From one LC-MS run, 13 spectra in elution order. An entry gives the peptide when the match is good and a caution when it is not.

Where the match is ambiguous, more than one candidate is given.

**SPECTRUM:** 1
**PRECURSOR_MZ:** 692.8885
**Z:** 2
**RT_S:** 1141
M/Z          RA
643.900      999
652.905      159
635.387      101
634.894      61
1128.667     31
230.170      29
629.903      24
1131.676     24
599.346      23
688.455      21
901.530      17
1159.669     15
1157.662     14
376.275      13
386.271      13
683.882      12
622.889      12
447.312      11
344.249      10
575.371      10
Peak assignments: 230.170 whole tag, 376.275 y1, 386.271 b1, 447.312 y2, 575.371 y3, 599.346 b4-H3PO4, 643.900 precursor-H3PO4++, 683.882 precursor-H2O++, 688.455 y4, 901.530 y7-H3PO4
Shortlist:
#1 [+229.1629]-RSGS[+79.9663]IQAK[+229.1629] (prob. 0.60)
#2 [+229.1629]-RS[+79.9663]GSIQAK[+229.1629] (prob. 0.40)

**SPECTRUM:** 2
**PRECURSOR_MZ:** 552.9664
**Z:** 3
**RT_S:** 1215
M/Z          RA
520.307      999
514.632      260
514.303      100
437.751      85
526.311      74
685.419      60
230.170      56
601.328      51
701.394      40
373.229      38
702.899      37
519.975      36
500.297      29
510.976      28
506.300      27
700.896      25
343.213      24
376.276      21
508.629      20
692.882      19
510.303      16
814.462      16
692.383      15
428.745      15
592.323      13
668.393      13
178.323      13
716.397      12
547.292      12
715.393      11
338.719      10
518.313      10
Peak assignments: 230.170 whole tag, 338.719 y4++, 343.213 b4++, 373.229 y5-H3PO4++, 376.276 y1, 437.751 y6-H3PO4++, 520.307 precursor-H3PO4+++, 547.292 precursor-NH3+++, 592.323 b9-H3PO4++, 668.393 b4-NH3, 685.419 b4, 814.462 b5
Shortlist:
#1 [+229.1629]-LRADES[+79.9663]GSRK[+229.1629] (prob. 0.80)
#2 [+229.1629]-LRADESGS[+79.9663]RK[+229.1629] (prob. 0.05)

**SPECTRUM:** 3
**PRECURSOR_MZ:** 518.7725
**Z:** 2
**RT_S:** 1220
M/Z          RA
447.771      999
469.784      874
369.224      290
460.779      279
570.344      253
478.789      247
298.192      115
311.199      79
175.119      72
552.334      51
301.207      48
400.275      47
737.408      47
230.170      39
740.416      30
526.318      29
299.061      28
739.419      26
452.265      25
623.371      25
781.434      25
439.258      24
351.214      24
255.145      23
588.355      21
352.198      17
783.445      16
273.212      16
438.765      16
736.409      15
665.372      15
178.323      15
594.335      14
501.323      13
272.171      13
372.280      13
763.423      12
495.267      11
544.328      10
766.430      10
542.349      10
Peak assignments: 175.119 y1, 230.170 whole tag, 255.145 y2-NH3, 272.171 y2, 273.212 a1, 301.207 b1, 351.214 y3-H2O, 352.198 y3-NH3, 369.224 y3, 372.280 a2, 400.275 b2, 469.784 precursor-H3PO4++, 501.323 b3, 570.344 b4-H3PO4
Shortlist:
#1 [+229.1629]-AVTS[+79.9663]PPR (prob. 0.99)

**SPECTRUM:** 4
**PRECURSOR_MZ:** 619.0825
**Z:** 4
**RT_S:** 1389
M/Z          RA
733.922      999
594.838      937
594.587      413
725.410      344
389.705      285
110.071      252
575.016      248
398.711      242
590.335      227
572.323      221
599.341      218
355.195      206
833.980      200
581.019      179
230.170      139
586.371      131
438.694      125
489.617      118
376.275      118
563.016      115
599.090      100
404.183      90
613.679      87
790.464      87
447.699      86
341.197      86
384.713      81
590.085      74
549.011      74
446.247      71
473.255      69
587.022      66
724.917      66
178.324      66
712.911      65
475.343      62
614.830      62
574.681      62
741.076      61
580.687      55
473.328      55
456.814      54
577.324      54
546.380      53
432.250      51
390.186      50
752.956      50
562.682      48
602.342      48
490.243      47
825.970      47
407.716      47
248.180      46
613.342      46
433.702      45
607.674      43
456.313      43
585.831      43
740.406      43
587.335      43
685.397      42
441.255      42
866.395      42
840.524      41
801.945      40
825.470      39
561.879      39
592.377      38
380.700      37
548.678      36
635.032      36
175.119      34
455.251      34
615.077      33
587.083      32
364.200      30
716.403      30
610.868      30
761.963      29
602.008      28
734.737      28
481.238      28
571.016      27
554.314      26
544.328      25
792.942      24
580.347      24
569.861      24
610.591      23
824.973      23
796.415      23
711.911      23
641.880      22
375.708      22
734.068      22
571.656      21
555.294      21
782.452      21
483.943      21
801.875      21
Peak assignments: 110.071 immonium H, 230.170 whole tag, 355.195 b5-H3PO4++, 376.275 y1, 398.711 b6-H3PO4++, 404.183 b5++, 438.694 b6-H2O++, 447.699 b6++, 455.251 b7-H3PO4++, 473.255 b3-H3PO4, 473.328 y2, 489.617 y11+++, 572.323 b4-H3PO4, 594.587 precursor-H3PO4++++, 594.838 precursor-H3PO4++++ M+1, 602.008 y14+++, 602.342 y14+++ M+1, 614.830 precursor-NH3++++, 615.077 precursor-NH3++++ M+1, 635.032 y15+++, 641.880 y9++, 685.397 y10++, 724.917 y11-H2O++, 725.410 y11-NH3++, 733.922 y11++, 790.464 y12++, 796.415 b6-H3PO4, 824.973 y13-H2O++, 825.470 y13-NH3++, 825.970 y13-NH3++ M+1, 833.980 y13++, 840.524 y5
Shortlist:
#1 [+229.1629]-S[+79.9663]SSVHSIPSTANRPNRPK[+229.1629] (prob. 0.30)
#2 [+229.1629]-SSS[+79.9663]VHSIPSTANRPNRPK[+229.1629] (prob. 0.30)
#3 [+229.1629]-SS[+79.9663]SVHSIPSTANRPNRPK[+229.1629] (prob. 0.25)
#4 [+229.1629]-SSSVHS[+79.9663]IPSTANRPNRPK[+229.1629] (prob. 0.10)

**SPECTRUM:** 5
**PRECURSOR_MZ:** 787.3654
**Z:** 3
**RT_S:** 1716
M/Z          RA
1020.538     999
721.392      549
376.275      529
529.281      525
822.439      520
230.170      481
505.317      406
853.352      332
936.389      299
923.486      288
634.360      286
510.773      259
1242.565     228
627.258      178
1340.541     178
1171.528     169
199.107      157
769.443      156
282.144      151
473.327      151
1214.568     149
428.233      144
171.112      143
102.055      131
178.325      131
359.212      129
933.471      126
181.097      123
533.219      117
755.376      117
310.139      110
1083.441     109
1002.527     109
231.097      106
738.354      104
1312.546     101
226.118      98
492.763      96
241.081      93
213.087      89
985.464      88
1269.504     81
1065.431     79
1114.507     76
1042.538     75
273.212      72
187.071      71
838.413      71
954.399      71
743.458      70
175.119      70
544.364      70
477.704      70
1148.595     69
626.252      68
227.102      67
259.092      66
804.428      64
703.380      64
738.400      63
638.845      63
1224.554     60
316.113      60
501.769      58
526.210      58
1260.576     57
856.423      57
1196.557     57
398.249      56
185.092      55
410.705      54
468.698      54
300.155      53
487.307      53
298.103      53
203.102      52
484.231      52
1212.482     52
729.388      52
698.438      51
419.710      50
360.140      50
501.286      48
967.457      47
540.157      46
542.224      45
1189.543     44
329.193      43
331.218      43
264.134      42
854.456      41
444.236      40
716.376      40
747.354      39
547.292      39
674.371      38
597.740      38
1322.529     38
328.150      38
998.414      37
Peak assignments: 102.055 immonium E, 171.112 internal TP-CO, 181.097 internal TP-H2O, 185.092 internal TT-H2O, 187.071 internal EG, 199.107 internal TP, 203.102 internal TT, 213.087 internal ET-H2O, 226.118 internal GAP, 227.102 internal PE, 230.170 whole tag, 231.097 internal ET, 241.081 internal EE-H2O, 259.092 internal EE, 282.144 internal PTT-H2O, 298.103 internal EEG-H2O, 300.155 internal PTT, 310.139 internal TPE-H2O, 316.113 internal EEG, 328.150 internal TPE, 331.218 a1, 359.212 b1, 360.140 internal ETE, 376.275 y1, 428.233 b2-H3PO4, 487.307 y2-H2O, 501.769 y7-H2O++, 505.317 y2, 510.773 y7++, 526.210 b2, 529.281 b3-H3PO4, 627.258 b3, 634.360 y3, 703.380 y4-H2O, 721.392 y4, 755.376 b5-H3PO4, 804.428 y5-H2O, 822.439 y5, 853.352 b5, 856.423 b6-H3PO4, 923.486 y6, 936.389 b6-H2O, 954.399 b6, 985.464 b7-H3PO4, 1002.527 y7-H2O, 1020.538 y7, 1065.431 b7-H2O, 1083.441 b7, 1114.507 b8-H3PO4, 1148.595 y9, 1171.528 b9-H3PO4, 1212.482 b8, 1242.565 b10-H3PO4, 1269.504 b9, 1312.546 a10, 1322.529 b10-H2O, 1340.541 b10
Shortlist:
#1 [+229.1629]-ES[+79.9663]TPETEEGAPTTSEEK[+229.1629] (prob. 0.90)
#2 [+229.1629]-EST[+79.9663]PETEEGAPTTSEEK[+229.1629] (prob. 0.10)

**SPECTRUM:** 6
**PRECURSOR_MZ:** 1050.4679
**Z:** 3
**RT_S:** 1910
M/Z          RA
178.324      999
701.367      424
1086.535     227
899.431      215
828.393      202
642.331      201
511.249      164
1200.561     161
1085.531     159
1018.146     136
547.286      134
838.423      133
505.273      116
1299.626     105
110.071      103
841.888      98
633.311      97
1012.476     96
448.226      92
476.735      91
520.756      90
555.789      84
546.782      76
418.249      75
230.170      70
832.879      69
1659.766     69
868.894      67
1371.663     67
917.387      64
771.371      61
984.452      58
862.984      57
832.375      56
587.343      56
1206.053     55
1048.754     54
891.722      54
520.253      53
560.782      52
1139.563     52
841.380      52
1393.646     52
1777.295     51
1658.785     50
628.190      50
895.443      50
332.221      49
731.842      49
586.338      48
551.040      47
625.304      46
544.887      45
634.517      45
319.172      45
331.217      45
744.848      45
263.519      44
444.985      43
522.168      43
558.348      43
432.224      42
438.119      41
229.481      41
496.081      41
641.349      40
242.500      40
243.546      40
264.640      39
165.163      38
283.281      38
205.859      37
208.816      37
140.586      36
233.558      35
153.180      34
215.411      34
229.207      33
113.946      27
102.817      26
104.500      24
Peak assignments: 110.071 immonium H, 230.170 whole tag, 319.172 y3, 331.217 b1, 418.249 b2, 448.226 b7++, 476.735 b8++, 505.273 y5, 511.249 b9-H3PO4++, 558.348 a4, 560.782 b10-H3PO4++, 586.338 b4, 625.304 y6-NH3, 642.331 y6, 701.367 b5, 771.371 y7, 828.393 y8, 838.423 b6, 841.380 b17-H3PO4++, 841.888 b17-H3PO4++ M+1, 895.443 b7, 899.431 y9, 1085.531 y11, 1200.561 y12, 1299.626 y13, 1393.646 b13-H3PO4
Shortlist:
#1 [+229.1629]-TSPADHGGS[+79.9663]VGSESGGSAVDSVAGEHSVSGR (prob. 0.90)

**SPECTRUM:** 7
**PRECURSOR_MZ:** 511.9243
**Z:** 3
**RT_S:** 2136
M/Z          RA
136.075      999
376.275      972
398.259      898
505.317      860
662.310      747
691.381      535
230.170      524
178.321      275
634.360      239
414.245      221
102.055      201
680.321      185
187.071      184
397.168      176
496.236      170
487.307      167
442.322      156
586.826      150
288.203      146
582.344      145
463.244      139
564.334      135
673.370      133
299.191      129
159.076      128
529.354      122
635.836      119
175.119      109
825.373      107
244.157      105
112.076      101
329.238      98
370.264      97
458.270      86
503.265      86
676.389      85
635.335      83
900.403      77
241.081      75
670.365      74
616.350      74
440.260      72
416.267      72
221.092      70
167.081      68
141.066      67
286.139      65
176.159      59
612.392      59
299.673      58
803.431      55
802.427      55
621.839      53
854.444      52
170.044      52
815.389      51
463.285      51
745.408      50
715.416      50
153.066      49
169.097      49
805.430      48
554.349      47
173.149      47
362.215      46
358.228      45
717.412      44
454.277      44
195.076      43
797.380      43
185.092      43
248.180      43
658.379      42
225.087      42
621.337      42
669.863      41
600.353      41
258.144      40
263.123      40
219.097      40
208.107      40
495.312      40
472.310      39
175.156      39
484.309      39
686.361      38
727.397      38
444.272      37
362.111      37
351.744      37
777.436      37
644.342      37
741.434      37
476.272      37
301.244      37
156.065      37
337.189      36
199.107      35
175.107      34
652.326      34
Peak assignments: 102.055 immonium E, 136.075 immonium Y, 159.076 internal GE-CO, 167.081 internal PS-H2O, 185.092 internal PS, 187.071 internal GE, 221.092 internal YG, 230.170 whole tag, 244.157 y2-H2O++, 337.189 y4-H2O++, 376.275 y1, 397.168 b1, 398.259 b2-H3PO4, 487.307 y2-H2O, 495.312 b3-H3PO4, 496.236 b2, 505.317 y2, 582.344 b4-H3PO4, 616.350 y3-H2O, 634.360 y3, 652.326 a4, 662.310 b4-H2O, 673.370 y4-H2O, 680.321 b4, 691.381 y4, 745.408 b5-H3PO4, 802.427 b6-H3PO4, 803.431 b6-H3PO4 M+1, 825.373 b5-H2O, 854.444 y5, 900.403 b6
Shortlist:
#1 [+229.1629]-S[+79.9663]VPSYGEEK[+229.1629] (prob. 0.99)

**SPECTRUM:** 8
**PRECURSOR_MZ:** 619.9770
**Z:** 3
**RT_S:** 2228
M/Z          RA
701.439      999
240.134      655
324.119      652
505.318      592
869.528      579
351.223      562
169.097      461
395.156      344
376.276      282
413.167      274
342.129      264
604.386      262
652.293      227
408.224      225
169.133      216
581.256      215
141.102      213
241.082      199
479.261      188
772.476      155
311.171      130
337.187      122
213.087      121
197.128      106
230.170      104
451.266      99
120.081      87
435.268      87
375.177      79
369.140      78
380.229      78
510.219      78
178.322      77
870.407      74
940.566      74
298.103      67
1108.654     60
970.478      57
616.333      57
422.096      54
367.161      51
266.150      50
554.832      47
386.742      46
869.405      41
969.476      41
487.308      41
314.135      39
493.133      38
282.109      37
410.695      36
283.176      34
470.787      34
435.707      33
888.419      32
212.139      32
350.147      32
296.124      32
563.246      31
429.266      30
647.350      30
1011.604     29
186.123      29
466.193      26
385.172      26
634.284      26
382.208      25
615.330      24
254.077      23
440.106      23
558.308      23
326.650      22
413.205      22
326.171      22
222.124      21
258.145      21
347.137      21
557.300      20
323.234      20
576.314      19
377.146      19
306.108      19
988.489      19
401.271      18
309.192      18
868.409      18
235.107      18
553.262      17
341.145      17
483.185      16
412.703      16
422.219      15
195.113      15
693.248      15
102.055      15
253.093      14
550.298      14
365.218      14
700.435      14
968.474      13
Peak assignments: 102.055 immonium E, 141.102 internal AP-CO, 169.097 internal AP, 169.133 internal PV-CO, 197.128 internal PV, 230.170 whole tag, 240.134 internal APA, 241.082 b2-H3PO4, 266.150 internal PAP, 311.171 internal APAA, 326.171 internal PVE, 337.187 internal PAAP, 342.129 b3-H3PO4, 351.223 y4++, 365.218 internal PAPV, 376.276 y1, 386.742 y5++, 408.224 internal PAAPA, 413.167 b4-H3PO4, 422.096 b3-H2O, 435.268 y6++, 440.106 b3, 470.787 y7++, 479.261 internal PAAPAA, 487.308 y2-H2O, 493.133 b4-H2O, 505.318 y2, 510.219 b5-H3PO4, 554.832 y9++, 581.256 b6-H3PO4, 604.386 y3, 652.293 b7-H3PO4, 701.439 y4, 772.476 y5, 869.528 y6, 940.566 y7, 1011.604 y8, 1108.654 y9
Shortlist:
#1 [+42.0106]-S[+79.9663]ETAPAAPAAPAPVEK[+229.1629] (prob. 0.95)

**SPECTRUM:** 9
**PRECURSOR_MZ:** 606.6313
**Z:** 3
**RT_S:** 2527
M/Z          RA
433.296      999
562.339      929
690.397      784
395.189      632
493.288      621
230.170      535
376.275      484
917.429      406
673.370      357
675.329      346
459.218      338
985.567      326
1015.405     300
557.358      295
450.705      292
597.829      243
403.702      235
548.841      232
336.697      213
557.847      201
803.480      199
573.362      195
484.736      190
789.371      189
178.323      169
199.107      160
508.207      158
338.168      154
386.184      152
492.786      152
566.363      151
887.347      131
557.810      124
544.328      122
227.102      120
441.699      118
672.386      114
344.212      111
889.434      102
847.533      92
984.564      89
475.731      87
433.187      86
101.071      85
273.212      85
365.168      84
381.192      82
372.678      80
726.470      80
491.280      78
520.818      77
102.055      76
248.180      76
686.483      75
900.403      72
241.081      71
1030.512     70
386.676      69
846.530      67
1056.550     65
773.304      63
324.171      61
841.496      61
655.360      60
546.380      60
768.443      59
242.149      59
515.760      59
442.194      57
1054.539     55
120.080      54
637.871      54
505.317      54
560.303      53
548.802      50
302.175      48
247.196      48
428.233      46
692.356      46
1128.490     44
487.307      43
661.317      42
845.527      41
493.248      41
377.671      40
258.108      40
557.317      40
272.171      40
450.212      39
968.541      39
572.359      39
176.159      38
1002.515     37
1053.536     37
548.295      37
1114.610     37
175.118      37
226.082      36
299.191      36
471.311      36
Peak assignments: 101.071 immonium Q, 102.055 immonium E, 120.080 immonium F, 230.170 whole tag, 242.149 internal QL, 258.108 internal QE, 336.697 y4-H2O++, 344.212 b1, 376.275 y1, 433.296 y2, 491.280 b2, 544.328 y3-H2O, 560.303 b3-H3PO4, 562.339 y3, 672.386 y4-H2O, 673.370 y4-NH3, 675.329 b4-H3PO4, 690.397 y4, 773.304 b4, 789.371 b5-H3PO4, 803.480 y5, 887.347 b5, 917.429 b6-H3PO4, 1015.405 b6, 1030.512 b7-H3PO4, 1128.490 b7
Shortlist:
#1 [+229.1629]-NFS[+79.9663]DNQLQEGK[+229.1629] (prob. 0.99)

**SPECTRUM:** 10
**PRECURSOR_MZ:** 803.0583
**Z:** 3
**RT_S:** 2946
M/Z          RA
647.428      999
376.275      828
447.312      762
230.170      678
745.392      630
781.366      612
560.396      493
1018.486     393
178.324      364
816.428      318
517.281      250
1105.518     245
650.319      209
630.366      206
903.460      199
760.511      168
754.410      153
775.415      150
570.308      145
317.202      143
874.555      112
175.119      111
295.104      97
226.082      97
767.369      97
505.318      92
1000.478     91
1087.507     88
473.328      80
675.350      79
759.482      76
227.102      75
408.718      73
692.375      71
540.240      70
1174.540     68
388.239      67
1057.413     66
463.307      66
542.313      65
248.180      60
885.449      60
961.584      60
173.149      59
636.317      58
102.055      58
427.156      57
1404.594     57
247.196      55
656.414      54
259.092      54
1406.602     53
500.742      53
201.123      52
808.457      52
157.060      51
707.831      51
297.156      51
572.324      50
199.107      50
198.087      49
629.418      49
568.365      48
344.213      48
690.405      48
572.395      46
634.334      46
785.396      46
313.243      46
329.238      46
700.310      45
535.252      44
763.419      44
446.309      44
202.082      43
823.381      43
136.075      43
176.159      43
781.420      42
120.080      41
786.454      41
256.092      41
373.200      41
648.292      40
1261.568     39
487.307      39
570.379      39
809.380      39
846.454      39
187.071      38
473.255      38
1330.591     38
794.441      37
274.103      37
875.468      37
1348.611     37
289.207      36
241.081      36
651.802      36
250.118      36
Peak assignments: 102.055 immonium E, 187.071 internal DA, 201.123 internal LS, 202.082 internal SN, 230.170 whole tag, 256.092 internal DAS-H2O, 274.103 internal DAS, 289.207 a1, 317.202 b1, 376.275 y1, 388.239 b2, 447.312 y2, 517.281 b3, 560.396 y3, 629.418 y4-H2O, 630.366 b4, 647.428 y4, 745.392 b5, 760.511 y5, 816.428 b6, 823.381 y14-NH3++, 874.555 y6, 875.468 a7, 885.449 b7-H2O, 903.460 b7, 961.584 y7, 1000.478 b8-H2O, 1018.486 b8, 1087.507 b9-H2O, 1105.518 b9, 1174.540 b10-H2O, 1261.568 b11-H2O, 1348.611 b12-H3PO4
Shortlist:
#1 [+229.1629]-SAELDASDSSSS[+79.9663]SNLSLAK[+229.1629] (prob. 0.35)
#2 [+229.1629]-SAELDASDSSS[+79.9663]SSNLSLAK[+229.1629] (prob. 0.35)
#3 [+229.1629]-SAELDASDSS[+79.9663]SSSNLSLAK[+229.1629] (prob. 0.25)

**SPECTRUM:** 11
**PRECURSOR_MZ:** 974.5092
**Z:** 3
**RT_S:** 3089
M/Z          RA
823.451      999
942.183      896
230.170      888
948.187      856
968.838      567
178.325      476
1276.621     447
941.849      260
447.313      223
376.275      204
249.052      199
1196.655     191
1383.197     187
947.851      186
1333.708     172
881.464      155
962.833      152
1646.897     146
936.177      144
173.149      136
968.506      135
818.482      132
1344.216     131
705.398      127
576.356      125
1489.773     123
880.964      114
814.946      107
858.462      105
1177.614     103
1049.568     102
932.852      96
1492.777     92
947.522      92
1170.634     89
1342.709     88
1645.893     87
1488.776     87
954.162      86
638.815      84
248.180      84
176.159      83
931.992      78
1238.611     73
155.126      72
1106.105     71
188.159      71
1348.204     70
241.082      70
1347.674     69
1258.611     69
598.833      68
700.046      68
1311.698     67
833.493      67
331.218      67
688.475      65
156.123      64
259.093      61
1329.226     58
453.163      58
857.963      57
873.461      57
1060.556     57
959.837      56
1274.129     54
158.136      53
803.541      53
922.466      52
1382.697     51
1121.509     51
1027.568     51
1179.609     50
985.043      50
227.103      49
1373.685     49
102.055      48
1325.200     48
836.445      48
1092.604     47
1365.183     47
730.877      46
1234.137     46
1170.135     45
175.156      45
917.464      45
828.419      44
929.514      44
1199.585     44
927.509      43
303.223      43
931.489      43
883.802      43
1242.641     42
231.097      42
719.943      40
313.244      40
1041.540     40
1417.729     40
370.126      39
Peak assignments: 102.055 immonium E, 230.170 whole tag, 303.223 a1, 331.218 b1, 376.275 y1, 447.313 y2, 576.356 y3, 638.815 b6++, 688.475 b2, 705.398 y4, 730.877 b8++, 818.482 y5, 823.451 y12++, 880.964 y13++, 881.464 y13++ M+1, 929.514 y6-H2O, 941.849 precursor-H3PO4+++, 947.522 y6, 968.506 precursor-H2O+++, 968.838 precursor-NH3+++, 1060.556 b4, 1177.614 y8, 1258.611 b6-H2O, 1276.621 b6, 1333.708 y9, 1645.893 y12, 1646.897 y12 M+1
Shortlist:
#1 [+229.1629]-TK[+229.1629]Y[+79.9663]ETDAIQRTEELEEAK[+229.1629] (prob. 0.99)

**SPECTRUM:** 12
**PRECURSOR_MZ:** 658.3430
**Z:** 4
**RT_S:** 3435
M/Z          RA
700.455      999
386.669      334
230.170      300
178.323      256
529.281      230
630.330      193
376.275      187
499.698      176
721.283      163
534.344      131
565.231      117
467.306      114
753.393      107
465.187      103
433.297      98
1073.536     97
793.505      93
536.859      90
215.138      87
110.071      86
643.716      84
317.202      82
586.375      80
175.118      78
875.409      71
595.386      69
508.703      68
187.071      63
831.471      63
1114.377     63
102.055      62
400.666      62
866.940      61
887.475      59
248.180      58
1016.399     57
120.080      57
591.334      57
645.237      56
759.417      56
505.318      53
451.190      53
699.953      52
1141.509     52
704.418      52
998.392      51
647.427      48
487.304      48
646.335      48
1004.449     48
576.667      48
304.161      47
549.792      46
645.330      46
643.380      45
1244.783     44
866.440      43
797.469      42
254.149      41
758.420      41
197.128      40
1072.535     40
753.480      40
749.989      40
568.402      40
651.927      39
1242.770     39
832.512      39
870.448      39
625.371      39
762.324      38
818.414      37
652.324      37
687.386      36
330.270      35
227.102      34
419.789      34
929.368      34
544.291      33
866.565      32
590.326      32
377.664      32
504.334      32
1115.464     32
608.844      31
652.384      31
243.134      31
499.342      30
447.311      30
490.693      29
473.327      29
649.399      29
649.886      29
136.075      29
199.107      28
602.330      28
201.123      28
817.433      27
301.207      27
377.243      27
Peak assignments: 102.055 immonium E, 230.170 whole tag, 301.207 b1, 376.275 y1, 433.297 y2, 467.306 y9+++, 534.344 y3, 565.231 b3, 568.402 internal PLK[+229.1629], 595.386 y7++, 647.427 y4, 651.927 y8++, 700.455 y9++, 721.283 b5-H3PO4, 749.989 y10++, 753.480 internal PLK[+229.1629]GQ, 793.505 y11++, 832.512 y6, 866.565 internal PLK[+229.1629]GQI, 1114.377 b8-H2O
Shortlist:
#1 [+229.1629]-AC[+45.9877]DSS[+79.9663]PESVPLK[+229.1629]GQITGK[+229.1629] (prob. 0.80)
#2 [+229.1629]-AC[+45.9877]DS[+79.9663]SPESVPLK[+229.1629]GQITGK[+229.1629] (prob. 0.15)

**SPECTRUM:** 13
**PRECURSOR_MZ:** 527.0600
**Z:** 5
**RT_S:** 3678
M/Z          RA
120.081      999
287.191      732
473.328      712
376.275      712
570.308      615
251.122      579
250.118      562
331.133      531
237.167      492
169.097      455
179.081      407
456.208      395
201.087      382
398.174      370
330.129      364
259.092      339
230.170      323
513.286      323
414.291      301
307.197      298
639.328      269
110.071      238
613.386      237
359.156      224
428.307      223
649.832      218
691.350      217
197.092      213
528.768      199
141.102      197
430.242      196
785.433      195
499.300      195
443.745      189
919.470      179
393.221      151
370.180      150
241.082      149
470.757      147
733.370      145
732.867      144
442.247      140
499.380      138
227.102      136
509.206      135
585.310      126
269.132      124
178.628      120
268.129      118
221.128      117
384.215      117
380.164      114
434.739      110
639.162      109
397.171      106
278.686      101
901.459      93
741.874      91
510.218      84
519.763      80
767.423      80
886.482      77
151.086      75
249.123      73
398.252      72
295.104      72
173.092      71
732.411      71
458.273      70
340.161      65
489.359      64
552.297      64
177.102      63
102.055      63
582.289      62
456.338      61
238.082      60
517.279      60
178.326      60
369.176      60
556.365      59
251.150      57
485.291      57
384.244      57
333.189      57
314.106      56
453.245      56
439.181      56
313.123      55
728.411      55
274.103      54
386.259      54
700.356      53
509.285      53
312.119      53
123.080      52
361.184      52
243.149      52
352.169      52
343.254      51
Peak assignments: 102.055 immonium E, 110.071 immonium H, 120.081 immonium F, 221.128 internal FT-CO, 227.102 internal PE, 230.170 whole tag, 237.167 y2++, 249.123 internal FT, 251.150 internal HL, 274.103 internal TGD, 278.686 y3-H3PO4++, 287.191 b1, 307.197 y4-H3PO4++, 340.161 internal TTH, 376.275 y1, 384.244 b2, 393.221 y6-H3PO4++, 443.745 y7-H3PO4++, 453.245 internal TTHL, 473.328 y2, 485.291 a3, 513.286 b3, 517.279 y8-H3PO4++, 519.763 b8-H2O++, 528.768 b8++, 552.297 b4-H2O, 556.365 y3-H3PO4, 570.308 b4, 585.310 b9++, 613.386 y4-H3PO4, 649.832 b10++, 691.350 b11-H2O++, 700.356 b11++, 728.411 y5-H3PO4, 741.874 b12-H2O++, 785.433 y6-H3PO4, 886.482 y7-H3PO4, 901.459 b7-H2O, 919.470 b7
Shortlist:
#1 [+229.1629]-GPEGFTTHLETTFTGDGT[+79.9663]PK[+229.1629] (prob. 0.99)

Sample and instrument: The sample material stems from Mus musculus. The sample: strain: C57BL/6J; material: quadriceps muscle; extract: TiO2 phosphopeptide enrichment (acetyl-lysine flow-through); sex: female; mixed groups: young, aged, aged + Corylin, pooled reference. Digest: trypsin. Which instrument? Orbitrap Fusion Lumos.